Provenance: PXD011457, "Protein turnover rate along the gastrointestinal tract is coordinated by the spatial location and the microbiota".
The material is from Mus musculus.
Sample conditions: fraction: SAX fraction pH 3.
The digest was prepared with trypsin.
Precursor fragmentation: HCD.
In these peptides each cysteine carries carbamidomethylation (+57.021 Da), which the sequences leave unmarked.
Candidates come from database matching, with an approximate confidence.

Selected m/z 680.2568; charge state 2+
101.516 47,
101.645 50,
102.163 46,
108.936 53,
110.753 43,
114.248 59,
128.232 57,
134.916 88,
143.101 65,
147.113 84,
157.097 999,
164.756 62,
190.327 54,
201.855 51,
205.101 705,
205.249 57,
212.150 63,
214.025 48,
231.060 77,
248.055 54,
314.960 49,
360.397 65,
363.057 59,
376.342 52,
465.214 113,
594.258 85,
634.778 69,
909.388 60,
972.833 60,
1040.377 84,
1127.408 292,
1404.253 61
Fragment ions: 147.113 y1 +K; 465.214 y4 +CSA; 594.258 y5 +E; 1040.377 y9; 1127.408 y10 +S; 205.101 a2
Best hit: TMSSDDEECSAK 0.90
Modified residues: only the fixed ones | Formula: C50H82N14O26S2 | Error: +1.8 ppm | Matched intensity: 36% | Bond coverage: 5 of 11 | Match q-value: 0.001 | Precursor neutral mass: 1358.499 Da